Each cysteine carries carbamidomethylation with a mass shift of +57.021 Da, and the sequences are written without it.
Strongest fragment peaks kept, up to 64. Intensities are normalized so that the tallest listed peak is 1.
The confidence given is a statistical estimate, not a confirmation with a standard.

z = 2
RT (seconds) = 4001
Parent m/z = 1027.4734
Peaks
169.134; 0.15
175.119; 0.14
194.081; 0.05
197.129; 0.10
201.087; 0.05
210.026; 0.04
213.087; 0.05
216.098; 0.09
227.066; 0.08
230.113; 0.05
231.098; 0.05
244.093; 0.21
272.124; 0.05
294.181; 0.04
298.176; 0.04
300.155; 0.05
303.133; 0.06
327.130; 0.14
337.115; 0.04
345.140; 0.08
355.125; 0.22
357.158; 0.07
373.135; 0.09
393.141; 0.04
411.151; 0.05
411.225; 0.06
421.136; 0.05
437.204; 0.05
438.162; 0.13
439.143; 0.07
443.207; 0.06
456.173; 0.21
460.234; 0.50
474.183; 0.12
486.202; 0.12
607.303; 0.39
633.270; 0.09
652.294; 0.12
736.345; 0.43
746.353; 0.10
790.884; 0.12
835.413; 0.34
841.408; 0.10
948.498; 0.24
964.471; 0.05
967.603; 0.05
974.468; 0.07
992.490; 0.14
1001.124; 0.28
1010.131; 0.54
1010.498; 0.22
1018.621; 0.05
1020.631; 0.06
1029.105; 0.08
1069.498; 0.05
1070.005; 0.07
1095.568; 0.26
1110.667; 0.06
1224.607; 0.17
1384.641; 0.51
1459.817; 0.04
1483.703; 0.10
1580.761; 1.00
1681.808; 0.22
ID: EN(deam)QTPVCEFLVEFPGMR
Estimated probability: 0.55
Runners-up: ENQ(deam)TPVCEFLVEFPGMR (0.45)
Positional isomers that this scan does not fully resolve.
Protein: Thylakoid-associated single-stranded DNA-binding protein slr1034 (slr1034, P73145)
Location: 21-37
Neutral mass: 2052.932 Da
Peak annotations under the best match: 175.119 [y1], 460.234 [y4], 607.303 [y5], 736.345 [y6], 835.413 [y7], 948.498 [y8], 1095.568 [y9], 1224.607 [y10], 1384.641 [y11], 1483.703 [y12], 1580.761 [y13], 790.884 [y13++], 1681.808 [y14], 841.408 [y14++], 373.135 [b3], 474.183 [b4], 443.207 [y4-NH3], 227.066 [b2-H2O], 355.125 [b3-H2O], 456.173 [b4-H2O], 652.294 [b6-H2O], 345.140 [a3], 169.134 [int(PV-CO)], 197.129 [int(PV)], 216.098 [int(N(deam)Q-CO)], 230.113 [int(QT)], 244.093 [int(N(deam)Q)], 298.176 [int(TPV)], 357.158 [int(PVC)], 486.202 [int(PVCE)], 633.270 [int(PVCEF)], 746.353 [int(PVCEFL)]

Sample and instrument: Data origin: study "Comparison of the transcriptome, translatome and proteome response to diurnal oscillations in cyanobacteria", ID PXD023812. The origin of the sample is Synechocystis sp. PCC 6803 substr. GT-I. The study asks why oscillating transcription under day-night cycles does not translate into oscillating protein levels in cyanobacteria. Synechocystis sp. PCC 6803 was grown in a turbidostat photobioreactor under an artificial sinusoidal day-night light regime and sampled at five diurnal time points in duplicate. The runs are the shotgun proteomics layer of a transcriptome, translatome and proteome comparison. Sample conditions: strain: PCC 6803 substrain GT-I; material: cells; medium: BG-11; setting: turbidostat photobioreactor, artificial day-night light regime, 7% CO2. Protease for the digest: trypsin. Fragment spectra were generated by HCD and measured on Q Exactive HF.